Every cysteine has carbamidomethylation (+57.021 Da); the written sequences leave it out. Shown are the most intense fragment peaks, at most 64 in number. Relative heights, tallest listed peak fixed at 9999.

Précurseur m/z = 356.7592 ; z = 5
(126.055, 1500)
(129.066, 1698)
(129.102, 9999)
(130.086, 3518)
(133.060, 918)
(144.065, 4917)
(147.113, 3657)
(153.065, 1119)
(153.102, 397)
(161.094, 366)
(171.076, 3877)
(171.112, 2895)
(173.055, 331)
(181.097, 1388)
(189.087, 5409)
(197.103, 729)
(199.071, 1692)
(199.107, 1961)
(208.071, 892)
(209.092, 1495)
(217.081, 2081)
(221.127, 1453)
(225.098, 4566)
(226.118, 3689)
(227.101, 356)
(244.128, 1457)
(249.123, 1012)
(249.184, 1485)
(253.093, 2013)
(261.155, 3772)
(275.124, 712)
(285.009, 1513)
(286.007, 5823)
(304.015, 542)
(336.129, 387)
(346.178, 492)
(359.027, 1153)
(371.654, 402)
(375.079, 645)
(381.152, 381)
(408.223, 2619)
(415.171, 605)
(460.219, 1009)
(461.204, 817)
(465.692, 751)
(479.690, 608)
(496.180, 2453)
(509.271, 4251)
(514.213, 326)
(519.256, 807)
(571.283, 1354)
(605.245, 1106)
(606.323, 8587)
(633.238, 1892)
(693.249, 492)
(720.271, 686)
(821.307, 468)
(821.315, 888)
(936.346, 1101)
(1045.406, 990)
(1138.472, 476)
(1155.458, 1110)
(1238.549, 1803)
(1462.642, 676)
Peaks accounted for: y1 = 147.113 | y2 = 261.155 | y3 = 408.223 | y4 = 509.271 | y5 = 606.323 | y10 = 1238.549 | y12 = 1462.642 | b2 = 217.081 | y1-H2O = 129.102 | y1-NH3 = 130.086 | y2-NH3 = 244.128 | b2-H2O = 199.071 | a2 = 189.087 | int. PTF = 346.178 | int. HDQ = 381.152 | int. PTFN = 460.219 | int. HDQD = 496.180
Hits:
  TDTSHHDQDHPTFNK (prob. 0.99)
Elemental formula: C74H106N24O28
Calculated monoisotopic mass: 1778.7608 Da
Error: -0.7 ppm
Intensity explained: 45%
Stretches of unproven order: T1-D2, S4-H5, H6-H10

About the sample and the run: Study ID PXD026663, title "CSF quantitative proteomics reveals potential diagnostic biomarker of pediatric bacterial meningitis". The sample was taken from Homo sapiens. Sample conditions: material: cerebrospinal fluid. Enzyme: trypsin. Instrument used: Q Exactive. Where isotope peaks gave a fragment's charge, it was converted to its singly charged m/z.